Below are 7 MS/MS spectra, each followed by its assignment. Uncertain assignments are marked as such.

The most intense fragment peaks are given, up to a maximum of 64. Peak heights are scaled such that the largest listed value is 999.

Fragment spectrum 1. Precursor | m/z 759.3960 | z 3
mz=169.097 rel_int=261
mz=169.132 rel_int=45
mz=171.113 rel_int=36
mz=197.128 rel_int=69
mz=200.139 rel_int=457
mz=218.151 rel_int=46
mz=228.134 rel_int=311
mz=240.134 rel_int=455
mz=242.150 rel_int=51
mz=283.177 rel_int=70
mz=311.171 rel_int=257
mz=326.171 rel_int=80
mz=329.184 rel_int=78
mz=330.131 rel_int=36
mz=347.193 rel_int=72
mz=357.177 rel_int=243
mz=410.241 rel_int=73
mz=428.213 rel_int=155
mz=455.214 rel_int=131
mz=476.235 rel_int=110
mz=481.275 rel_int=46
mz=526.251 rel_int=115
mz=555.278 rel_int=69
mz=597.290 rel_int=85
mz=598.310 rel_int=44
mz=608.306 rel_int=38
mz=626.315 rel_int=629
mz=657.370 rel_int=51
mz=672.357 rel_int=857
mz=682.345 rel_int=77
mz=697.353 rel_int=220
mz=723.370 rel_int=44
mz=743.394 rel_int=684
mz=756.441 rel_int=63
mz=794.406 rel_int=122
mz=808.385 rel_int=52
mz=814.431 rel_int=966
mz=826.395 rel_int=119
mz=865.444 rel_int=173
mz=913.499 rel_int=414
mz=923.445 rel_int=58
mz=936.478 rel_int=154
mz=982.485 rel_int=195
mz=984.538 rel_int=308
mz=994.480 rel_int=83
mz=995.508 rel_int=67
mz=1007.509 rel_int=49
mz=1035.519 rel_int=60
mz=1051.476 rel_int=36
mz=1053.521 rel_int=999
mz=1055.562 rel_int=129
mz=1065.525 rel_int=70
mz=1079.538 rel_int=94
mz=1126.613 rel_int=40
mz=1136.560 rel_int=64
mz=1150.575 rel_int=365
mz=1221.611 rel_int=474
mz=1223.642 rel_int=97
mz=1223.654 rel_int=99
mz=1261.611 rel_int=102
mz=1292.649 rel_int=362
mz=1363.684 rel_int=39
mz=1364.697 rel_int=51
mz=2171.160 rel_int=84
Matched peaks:
| m/z | ion |
|---|---|
| 218.151 | y2 |
| 347.193 | y3 |
| 476.235 | y4 |
| 672.357 | y6 |
| 743.394 | y7 |
| 814.431 | y8 |
| 913.499 | y9 |
| 984.538 | y10 |
| 1126.613 | y12 |
| 1223.654 | y13 |
| 228.134 | b2 |
| 357.177 | b3 |
| 428.213 | b4 |
| 982.485 | b9 |
| 1053.521 | b10 |
| 1150.575 | b11 |
| 1221.611 | b12 |
| 1292.649 | b13 |
| 1363.684 | b14 |
| 682.345 | b14^2+ |
| 1035.519 | b10-H2O |
| 723.370 | b15-NH3^2+ |
| 794.406 | b17-NH3^2+ |
| 200.139 | a2 |
| 329.184 | a3 |
| 169.097 | internal-AP |
| 169.132 | internal-PV-CO |
| 171.113 | internal-AV |
| 197.128 | internal-PV |
| 240.134 | internal-AAP |
| 242.150 | internal-AAV |
| 311.171 | internal-AAPA |
| 326.171 | internal-PVE |
| 330.131 | internal-EEA |
| 410.241 | internal-PAAAV |
| 455.214 | internal-PVEE |
| 481.275 | internal-PAAAVA |
| 526.251 | internal-PVEEA |
| 555.278 | internal-PKEEA |
| 626.315 | internal-PKEEAA |
| 1364.697 | b14 isotope |
Possible peptides: {"(+57.02)-AVEAPKEEAAPAAAVAAPVEEAK": "75%"}

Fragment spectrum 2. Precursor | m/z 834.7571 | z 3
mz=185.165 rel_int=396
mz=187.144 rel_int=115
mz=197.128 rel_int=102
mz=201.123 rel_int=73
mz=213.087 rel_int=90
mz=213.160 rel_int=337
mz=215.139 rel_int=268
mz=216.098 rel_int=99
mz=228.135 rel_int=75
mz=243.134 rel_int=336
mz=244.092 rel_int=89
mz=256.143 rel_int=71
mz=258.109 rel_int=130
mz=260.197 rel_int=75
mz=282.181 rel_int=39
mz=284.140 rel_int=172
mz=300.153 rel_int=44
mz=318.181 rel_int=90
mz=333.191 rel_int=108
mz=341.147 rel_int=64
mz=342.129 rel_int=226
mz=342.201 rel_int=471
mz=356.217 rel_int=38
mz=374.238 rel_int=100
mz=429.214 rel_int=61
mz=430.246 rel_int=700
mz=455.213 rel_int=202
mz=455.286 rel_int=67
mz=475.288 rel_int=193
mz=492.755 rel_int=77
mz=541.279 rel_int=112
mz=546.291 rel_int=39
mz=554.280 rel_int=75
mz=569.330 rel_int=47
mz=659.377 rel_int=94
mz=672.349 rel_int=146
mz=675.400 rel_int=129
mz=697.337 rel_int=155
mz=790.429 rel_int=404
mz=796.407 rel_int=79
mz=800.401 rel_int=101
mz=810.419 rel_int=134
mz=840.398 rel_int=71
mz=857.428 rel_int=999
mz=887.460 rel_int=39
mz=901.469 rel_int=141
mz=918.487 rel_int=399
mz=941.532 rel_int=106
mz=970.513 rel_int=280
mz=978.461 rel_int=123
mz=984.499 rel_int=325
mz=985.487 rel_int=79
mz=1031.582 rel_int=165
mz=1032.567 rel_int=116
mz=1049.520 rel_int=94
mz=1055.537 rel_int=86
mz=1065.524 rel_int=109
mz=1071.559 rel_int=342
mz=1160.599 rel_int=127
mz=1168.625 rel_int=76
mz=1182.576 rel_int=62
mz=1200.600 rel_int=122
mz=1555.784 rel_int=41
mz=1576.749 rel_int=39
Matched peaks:
| m/z | ion |
|---|---|
| 333.191 | y2 |
| 430.246 | y3 |
| 672.349 | y5 |
| 800.401 | y6 |
| 857.428 | y7 |
| 429.214 | y7^2+ |
| 970.513 | y8 |
| 1071.559 | y9 |
| 1200.600 | y10 |
| 213.160 | b2 |
| 342.201 | b3 |
| 455.286 | b4 |
| 659.377 | b6 |
| 541.279 | y4-NH3 |
| 840.398 | y7-NH3 |
| 1182.576 | y10-H2O |
| 984.499 | b9-H2O |
| 185.165 | a2 |
| 187.144 | internal-TL-CO |
| 197.128 | internal-TL-H2O |
| 215.139 | internal-TL |
| 243.134 | internal-EI |
| 256.143 | internal-PW-CO |
| 258.109 | internal-QE |
| 284.140 | internal-PW |
| 300.153 | internal-EIG |
| 318.181 | internal-IGF |
Possible peptides: {"LVEIGFLDDTAQETLGQNQPWK": "99%"}
Bond coverage: 12 of 21

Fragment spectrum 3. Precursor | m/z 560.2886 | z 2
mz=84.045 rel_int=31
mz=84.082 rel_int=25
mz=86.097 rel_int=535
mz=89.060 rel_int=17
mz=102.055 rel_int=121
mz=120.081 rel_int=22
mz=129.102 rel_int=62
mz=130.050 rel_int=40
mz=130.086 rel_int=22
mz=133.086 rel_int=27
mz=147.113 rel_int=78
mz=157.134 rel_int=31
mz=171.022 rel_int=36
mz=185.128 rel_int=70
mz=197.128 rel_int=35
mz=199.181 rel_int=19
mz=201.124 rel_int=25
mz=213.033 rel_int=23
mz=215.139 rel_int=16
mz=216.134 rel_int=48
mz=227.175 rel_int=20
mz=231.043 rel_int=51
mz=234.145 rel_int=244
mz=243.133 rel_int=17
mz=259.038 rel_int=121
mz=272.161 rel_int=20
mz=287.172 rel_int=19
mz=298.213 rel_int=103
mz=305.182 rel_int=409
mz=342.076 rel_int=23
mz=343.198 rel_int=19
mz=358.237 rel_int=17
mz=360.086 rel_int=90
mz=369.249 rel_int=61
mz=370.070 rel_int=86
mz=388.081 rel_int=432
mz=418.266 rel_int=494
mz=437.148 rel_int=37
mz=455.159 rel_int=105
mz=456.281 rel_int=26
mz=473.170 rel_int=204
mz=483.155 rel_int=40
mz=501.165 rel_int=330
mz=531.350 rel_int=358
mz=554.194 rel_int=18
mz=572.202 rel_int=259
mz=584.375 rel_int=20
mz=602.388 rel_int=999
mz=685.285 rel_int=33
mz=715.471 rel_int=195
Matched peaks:
| m/z | ion |
|---|---|
| 147.113 | y1 |
| 234.145 | y2 |
| 305.182 | y3 |
| 418.266 | y4 |
| 531.350 | y5 |
| 602.388 | y6 |
| 715.471 | y7 |
| 358.237 | y7^2+ |
| 129.102 | y1-H2O |
| 130.086 | y1-NH3 |
| 216.134 | y2-H2O |
| 287.172 | y3-H2O |
| 584.375 | y6-H2O |
| 157.134 | internal-IA-CO |
| 185.128 | internal-IA |
| 199.181 | internal-II-CO |
| 215.139 | internal-EI-CO |
| 227.175 | internal-II |
| 243.133 | internal-EI |
| 272.161 | internal-IAS |
| 298.213 | internal-IAI |
| 369.249 | internal-AIIA |
| 84.045 | imm(E-H2O) |
| 84.082 | imm(K-NH3) |
| 86.097 | imm(L/I) |
| 102.055 | imm(E) |
Possible peptides: {"C(+57.02)DEIAIIASK": "99%"}
Bond coverage: 7 of 9

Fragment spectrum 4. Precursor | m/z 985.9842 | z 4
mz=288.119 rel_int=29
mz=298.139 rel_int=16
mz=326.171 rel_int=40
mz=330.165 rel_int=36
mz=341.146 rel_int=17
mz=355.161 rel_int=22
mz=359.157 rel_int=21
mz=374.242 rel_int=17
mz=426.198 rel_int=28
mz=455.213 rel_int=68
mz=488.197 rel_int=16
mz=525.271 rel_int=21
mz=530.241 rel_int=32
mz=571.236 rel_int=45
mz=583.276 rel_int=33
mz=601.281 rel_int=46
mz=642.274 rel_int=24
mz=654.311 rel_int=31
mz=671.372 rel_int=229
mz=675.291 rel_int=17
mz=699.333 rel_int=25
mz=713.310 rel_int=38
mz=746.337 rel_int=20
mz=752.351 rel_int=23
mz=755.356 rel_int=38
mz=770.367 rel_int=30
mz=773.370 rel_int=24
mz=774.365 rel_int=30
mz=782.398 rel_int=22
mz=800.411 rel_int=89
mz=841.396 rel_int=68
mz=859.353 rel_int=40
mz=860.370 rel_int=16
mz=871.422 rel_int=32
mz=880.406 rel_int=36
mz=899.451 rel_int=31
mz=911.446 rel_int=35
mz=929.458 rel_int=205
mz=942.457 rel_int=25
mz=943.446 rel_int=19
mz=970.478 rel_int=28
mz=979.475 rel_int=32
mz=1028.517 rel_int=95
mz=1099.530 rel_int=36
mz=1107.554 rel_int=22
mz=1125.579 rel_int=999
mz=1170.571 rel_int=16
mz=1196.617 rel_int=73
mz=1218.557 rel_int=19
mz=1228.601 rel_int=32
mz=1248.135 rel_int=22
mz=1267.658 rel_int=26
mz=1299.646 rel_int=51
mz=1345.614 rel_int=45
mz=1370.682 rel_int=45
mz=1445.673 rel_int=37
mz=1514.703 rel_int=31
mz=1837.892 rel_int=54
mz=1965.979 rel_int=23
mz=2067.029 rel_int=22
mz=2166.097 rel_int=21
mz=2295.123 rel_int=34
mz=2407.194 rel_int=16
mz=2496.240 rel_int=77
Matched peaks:
| m/z | ion |
|---|---|
| 374.242 | y3 |
| 671.372 | y6 |
| 800.411 | y7 |
| 929.458 | y8 |
| 1028.517 | y9 |
| 1125.579 | y10 |
| 1196.617 | y11 |
| 1267.658 | y12 |
| 1837.892 | y17 |
| 1965.979 | y18 |
| 2067.029 | y19 |
| 2166.097 | y20 |
| 2295.123 | y21 |
| 1248.135 | y23^2+ |
| 330.165 | b3 |
| 530.241 | b5 |
| 601.281 | b6 |
| 773.370 | b8 |
| 1218.557 | b12 |
| 1445.673 | b14 |
| 782.398 | y7-H2O |
| 911.446 | y8-H2O |
| 1107.554 | y10-H2O |
| 583.276 | b6-H2O |
| 654.311 | b7-H2O |
| 755.356 | b8-H2O |
| 943.446 | b10-H2O |
| 1514.703 | b15-H2O |
| 288.119 | internal-SEA |
| 298.139 | internal-EPA |
| 326.171 | internal-PVE |
| 341.146 | internal-TEQ-H2O |
| 355.161 | internal-PQE |
| 359.157 | internal-TEQ |
| 426.198 | internal-PAEQ |
| 455.213 | internal-PVEE |
| 525.271 | internal-PAEQV |
| 571.236 | internal-PQETD |
| 642.274 | internal-PQETDA |
Possible peptides: {"LESEAAATSTEQQVSLEVTKPQETDAAPVEEPAEQVK isolated at M+1": "99%"}
Bond coverage: 19 of 36

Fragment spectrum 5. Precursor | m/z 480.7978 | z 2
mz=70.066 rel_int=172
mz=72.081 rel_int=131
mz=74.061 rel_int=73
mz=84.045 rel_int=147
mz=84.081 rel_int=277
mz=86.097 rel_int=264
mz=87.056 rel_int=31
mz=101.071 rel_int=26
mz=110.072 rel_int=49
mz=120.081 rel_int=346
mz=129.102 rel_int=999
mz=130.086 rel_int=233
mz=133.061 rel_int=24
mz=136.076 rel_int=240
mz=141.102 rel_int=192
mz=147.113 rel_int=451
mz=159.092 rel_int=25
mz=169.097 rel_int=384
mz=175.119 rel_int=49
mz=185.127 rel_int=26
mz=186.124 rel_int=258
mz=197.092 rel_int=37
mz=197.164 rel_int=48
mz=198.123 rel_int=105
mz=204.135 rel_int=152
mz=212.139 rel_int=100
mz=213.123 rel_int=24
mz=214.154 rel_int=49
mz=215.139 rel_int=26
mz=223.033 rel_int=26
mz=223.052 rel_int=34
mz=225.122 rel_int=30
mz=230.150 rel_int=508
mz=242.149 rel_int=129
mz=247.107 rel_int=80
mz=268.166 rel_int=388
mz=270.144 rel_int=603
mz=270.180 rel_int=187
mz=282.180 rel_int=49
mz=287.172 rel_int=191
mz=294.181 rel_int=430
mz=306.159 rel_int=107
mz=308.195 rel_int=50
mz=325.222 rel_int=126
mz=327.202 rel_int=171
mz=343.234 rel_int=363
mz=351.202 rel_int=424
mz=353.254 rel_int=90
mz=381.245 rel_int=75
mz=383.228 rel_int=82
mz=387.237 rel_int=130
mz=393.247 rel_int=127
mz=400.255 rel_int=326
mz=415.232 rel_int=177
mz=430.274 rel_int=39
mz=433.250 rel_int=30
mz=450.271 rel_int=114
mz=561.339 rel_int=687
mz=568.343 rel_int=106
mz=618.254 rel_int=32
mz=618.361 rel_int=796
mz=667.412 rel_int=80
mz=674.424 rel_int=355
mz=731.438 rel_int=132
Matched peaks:
| m/z | ion |
|---|---|
| 147.113 | y1 |
| 294.181 | y2 |
| 393.247 | y3 |
| 561.339 | y5 |
| 674.424 | y6 |
| 430.274 | y7^2+ |
| 287.172 | b2 |
| 400.255 | b3 |
| 568.343 | b5 |
| 667.412 | b6 |
| 129.102 | y1-H2O |
| 130.086 | y1-NH3 |
| 270.144 | b2-NH3 |
| 383.228 | b3-NH3 |
| 74.061 | a1 |
| 268.166 | internal-PAV |
| 282.180 | internal-IPA |
| 415.232 | internal-PAVF |
| 70.066 | imm(P) |
| 72.081 | imm(V) |
| 84.081 | imm(K-NH3) |
| 86.097 | imm(L/I) |
| 120.081 | imm(F) |
Possible peptides: {"TK(+57.02)IPAVFK": "30%", "(+57.02)-TKIPAVFK": "5%"}
Localization is not certain.

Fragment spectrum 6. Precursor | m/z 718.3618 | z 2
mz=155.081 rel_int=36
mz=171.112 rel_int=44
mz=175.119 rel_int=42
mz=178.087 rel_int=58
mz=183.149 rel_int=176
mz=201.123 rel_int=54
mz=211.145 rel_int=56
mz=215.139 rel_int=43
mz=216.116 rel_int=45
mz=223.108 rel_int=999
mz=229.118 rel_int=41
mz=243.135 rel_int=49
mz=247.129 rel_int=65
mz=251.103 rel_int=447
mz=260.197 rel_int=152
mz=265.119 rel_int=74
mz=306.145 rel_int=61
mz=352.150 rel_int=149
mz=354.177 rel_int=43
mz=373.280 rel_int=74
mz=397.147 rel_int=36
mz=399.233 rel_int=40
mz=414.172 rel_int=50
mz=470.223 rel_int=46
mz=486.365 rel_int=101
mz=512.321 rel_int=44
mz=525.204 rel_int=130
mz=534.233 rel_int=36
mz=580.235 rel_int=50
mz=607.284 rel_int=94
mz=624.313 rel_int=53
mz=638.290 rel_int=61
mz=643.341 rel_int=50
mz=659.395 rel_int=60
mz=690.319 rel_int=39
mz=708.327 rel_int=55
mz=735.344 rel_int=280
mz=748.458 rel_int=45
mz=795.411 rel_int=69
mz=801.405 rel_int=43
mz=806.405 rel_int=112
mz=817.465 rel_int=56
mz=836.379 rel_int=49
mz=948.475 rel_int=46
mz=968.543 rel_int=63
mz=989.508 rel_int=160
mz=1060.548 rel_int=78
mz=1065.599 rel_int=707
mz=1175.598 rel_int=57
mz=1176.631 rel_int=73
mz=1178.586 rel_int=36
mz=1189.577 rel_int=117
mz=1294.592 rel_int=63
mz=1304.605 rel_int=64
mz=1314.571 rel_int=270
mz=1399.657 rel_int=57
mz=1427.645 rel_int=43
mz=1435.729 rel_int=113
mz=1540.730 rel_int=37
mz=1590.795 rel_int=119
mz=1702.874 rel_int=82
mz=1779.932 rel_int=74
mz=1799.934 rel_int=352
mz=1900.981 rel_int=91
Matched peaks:
| m/z | ion |
|---|---|
| 247.129 | y2 |
| 399.233 | b3 |
| 512.321 | b4 |
| 659.395 | b5 |
| 817.465 | b7 |
| 989.508 | b9 |
| 1060.548 | b10 |
| 1189.577 | b11 |
| 1304.605 | b12 |
| 229.118 | y2-H2O |
Possible peptides: {"RLELFGTGDAEDL": "80%"}

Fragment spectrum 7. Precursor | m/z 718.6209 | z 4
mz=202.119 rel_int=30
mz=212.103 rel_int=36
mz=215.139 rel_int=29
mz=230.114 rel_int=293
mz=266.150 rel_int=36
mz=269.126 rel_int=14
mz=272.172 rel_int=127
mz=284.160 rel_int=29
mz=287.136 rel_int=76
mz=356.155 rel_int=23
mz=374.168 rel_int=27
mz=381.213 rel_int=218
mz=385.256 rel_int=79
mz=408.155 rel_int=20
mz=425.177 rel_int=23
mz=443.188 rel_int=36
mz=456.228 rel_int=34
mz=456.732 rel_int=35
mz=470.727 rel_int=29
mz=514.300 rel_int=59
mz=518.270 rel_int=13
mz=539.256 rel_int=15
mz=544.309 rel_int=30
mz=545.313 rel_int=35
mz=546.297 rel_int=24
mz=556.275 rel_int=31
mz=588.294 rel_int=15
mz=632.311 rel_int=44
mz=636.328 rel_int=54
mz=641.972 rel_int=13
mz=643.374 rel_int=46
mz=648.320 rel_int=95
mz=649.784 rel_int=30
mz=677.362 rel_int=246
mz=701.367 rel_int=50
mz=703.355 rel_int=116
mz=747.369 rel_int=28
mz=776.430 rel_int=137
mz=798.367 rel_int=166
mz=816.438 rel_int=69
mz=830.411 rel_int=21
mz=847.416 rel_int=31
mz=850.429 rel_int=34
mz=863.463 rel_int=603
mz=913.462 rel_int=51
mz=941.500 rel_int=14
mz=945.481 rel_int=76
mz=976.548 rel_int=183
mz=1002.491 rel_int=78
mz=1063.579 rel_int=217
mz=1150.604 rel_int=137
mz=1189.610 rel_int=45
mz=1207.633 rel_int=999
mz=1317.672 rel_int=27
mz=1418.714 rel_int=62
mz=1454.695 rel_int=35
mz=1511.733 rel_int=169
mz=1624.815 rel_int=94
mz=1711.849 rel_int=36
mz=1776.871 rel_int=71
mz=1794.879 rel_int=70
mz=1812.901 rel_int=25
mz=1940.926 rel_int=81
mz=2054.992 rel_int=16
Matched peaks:
| m/z | ion |
|---|---|
| 284.160 | y3 |
| 381.213 | y4 |
| 518.270 | y5 |
| 632.311 | y6 |
| 703.355 | y7 |
| 816.438 | y8 |
| 945.481 | y9 |
| 1454.695 | b13 |
| 1511.733 | b14 |
| 1624.815 | b15 |
| 1711.849 | b16 |
| 1812.901 | b17 |
| 2054.992 | b19 |
| 266.150 | y3-H2O |
| 747.369 | b14-H2O^2+ |
| 847.416 | b16-H2O^2+ |
| 1794.879 | b17-H2O |
| 230.114 | a3 |
| 269.126 | internal-QTG-H2O |
| 287.136 | internal-QTG |
Possible peptides: {"AEGKNEKPIEEQTGISTLEIANHPPAP isolated at M+1": "90%"}
Bond coverage: 12 of 26

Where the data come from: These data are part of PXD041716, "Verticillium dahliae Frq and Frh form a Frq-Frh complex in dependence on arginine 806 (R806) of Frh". Organism(s): Verticillium dahliae JR2. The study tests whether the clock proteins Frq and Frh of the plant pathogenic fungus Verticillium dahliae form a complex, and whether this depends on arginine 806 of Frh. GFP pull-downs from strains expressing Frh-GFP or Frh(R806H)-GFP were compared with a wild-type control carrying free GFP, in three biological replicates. Protease for the digest: trypsin. Mass spectrometer: Q Exactive HF. Fragment peaks have been charge-reduced to 1+ wherever their charge could be determined.